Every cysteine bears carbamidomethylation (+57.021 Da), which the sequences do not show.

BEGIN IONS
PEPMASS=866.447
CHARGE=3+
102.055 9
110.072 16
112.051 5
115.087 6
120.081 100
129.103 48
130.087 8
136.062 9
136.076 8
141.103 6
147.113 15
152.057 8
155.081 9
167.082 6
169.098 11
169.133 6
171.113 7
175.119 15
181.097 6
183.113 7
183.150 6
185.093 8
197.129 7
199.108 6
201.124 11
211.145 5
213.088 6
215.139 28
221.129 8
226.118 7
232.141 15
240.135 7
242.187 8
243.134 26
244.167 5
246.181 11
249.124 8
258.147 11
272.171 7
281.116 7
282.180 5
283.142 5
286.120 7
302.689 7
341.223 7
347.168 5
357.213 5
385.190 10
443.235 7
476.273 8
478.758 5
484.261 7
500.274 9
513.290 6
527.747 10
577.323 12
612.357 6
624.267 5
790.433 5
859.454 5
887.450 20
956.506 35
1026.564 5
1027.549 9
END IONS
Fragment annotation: 147.113: y(1), 246.181: y(2), 476.273: y(4), 577.323: y(5), 790.433: y(7), 527.747: y(9)++, 243.134: b(2), 500.274: b(5), 1026.564: b(10), 129.103: y(1)-H2O, 130.087: y(1)-NH3, 357.213: y(3)-H2O, 859.454: y(8)-H3PO4, 956.506: y(9)-H3PO4, 478.758: y(9)-H3PO4++, 1027.549: y(10)-H3PO4, 215.139: a(2), 141.103: int(AP-CO), 155.081: int(PG), 169.098: int(AP), 183.113: int(VT-H2O), 201.124: int(VT), 221.129: int(TF-CO), 240.135: int(TGV-H2O), 242.187: int(LK), 249.124: int(TF), 258.147: int(TGV), 385.190: int(PGMV), 484.261: int(PGMVV), 102.055: immonium E, 120.081: immonium F
Possible peptides:
1. IETGVLKPGMVVTFAPS(ph)NVTTEVK: 90%
Modifications: phosphorylation on S17
Calculated mass: 2596.3223 Da
Share of listed intensity explained: 64%
Bond coverage: 9 of 23
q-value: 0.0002
From protein: Elongation factor 1-alpha (tef-1, Q01372)
Neutral mass: 2596.319 Da
Residues whose order the peaks leave open: I1-E2, T3-V5, L6-M10, V11-A15, P16-S17, N18-V19, T21-E22

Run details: The sample comes from Neurospora crassa. Recorded for this sample: strain: FGSC 2489; genotype: wild type; medium: Vogel's salts, pre-grown on 2% sucrose; treatment: D-glucose; dose: 2 mM; time: 2 minute; extract: IMAC phosphopeptide enrichment. Cleavage enzyme: trypsin. The experiment used Q Exactive as its mass spectrometer.